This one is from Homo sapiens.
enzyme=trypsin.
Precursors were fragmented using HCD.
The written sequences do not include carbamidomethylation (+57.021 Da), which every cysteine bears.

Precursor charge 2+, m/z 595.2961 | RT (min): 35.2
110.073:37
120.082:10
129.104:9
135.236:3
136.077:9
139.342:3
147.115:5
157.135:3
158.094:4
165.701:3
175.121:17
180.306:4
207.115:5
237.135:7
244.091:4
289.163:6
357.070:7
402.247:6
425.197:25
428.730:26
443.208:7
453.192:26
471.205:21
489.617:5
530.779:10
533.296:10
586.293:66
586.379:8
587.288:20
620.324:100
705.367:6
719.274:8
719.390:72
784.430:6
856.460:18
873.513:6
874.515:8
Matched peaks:
  620.324 y5
  719.390 y6
  586.293 p-H2O^2
  110.073 imm H
  453.192 b4-H2O
  428.730 y7^2
  471.205 b4
  856.460 y7
  175.121 y1
  533.296 y4
  120.082 imm F
  530.779 y9^2
  443.208 a4
  237.135 HV internal
  402.247 y3
  289.163 y2
  158.094 y1-NH3
Assignment: EGFHVSMLNR (0.99)
Modifications: none
Elemental formula: C51H80N16O15S
Monoisotopic mass: 1188.5710 Da
Mass error: +5.6 ppm
Explained intensity: 75%
Bonds covered: 8 of 9
Species: Homo sapiens
Order not fixed by the main ion series: G2-F3